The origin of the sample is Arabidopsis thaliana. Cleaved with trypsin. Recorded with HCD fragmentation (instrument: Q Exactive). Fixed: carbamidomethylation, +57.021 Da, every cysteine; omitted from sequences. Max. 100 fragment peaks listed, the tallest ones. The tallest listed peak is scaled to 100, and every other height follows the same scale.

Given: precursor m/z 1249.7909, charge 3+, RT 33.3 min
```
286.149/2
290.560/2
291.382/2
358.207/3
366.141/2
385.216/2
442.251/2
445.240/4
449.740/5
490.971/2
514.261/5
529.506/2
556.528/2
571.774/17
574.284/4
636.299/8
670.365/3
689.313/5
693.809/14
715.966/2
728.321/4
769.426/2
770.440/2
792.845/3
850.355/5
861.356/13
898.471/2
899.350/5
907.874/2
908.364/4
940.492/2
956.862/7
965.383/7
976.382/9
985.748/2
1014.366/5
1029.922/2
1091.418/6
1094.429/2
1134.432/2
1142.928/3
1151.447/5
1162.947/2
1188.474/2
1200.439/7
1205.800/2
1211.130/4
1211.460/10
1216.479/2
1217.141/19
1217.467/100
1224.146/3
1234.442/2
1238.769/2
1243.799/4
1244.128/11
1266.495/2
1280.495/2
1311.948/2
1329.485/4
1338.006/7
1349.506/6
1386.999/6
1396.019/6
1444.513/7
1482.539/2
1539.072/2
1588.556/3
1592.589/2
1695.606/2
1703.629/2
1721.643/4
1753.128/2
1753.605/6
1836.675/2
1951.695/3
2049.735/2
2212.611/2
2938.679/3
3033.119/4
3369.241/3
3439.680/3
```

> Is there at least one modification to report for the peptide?
Yes. The peptide carries the following: phosphorylation on S12.

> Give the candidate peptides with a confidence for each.
  RREEVVEEDEDS(ph)EDDDQEDEENDGDDESNPK, probability 99%

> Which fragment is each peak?
m/z 286.15: b4++
m/z 358.21: y3+
m/z 385.22: b6++
m/z 442.25: b3+
m/z 445.24: y4+
m/z 449.74: b7++
m/z 514.26: b8++
m/z 571.77: b9++
m/z 574.28: y5+
m/z 636.30: b10++
m/z 670.37: b5+
m/z 689.31: y6+
m/z 693.81: b11++
m/z 728.32: b12-H3PO4++
m/z 769.43: b6+
m/z 792.85: b13-H3PO4++
m/z 850.36: b14-H3PO4++
m/z 861.36: y8+
m/z 898.47: b7+
m/z 899.35: b14++
m/z 907.87: b15-H3PO4++
m/z 956.86: b15++
m/z 965.38: b16-H3PO4++
m/z 976.38: y9+
m/z 1014.37: b16++
m/z 1142.93: b18++
m/z 1151.45: b19-H3PO4++
m/z 1200.44: b19++
m/z 1217.14: precursor-H3PO4+++
m/z 1243.80: precursor-H2O+++
m/z 1244.13: precursor-NH3+++
m/z 1280.50: b21-H3PO4++
m/z 1311.95: y23-H3PO4++
m/z 1329.49: b21++
m/z 1592.59: y14+
m/z 1695.61: b28++
m/z 1703.63: y15-NH3+

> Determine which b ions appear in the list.
b3, b4, b5, b6, b7, b8, b9, b10, b11, b14, b15, b16, b18, b19, b21 and b28.

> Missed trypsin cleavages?
Missed cleavages: 2; C-terminal to R1 and R2.

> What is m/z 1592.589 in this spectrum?
The peak at m/z 1592.589 belongs to y14+, i.e. the last 14 residues (EDEENDGDDESNPK), charge 1+.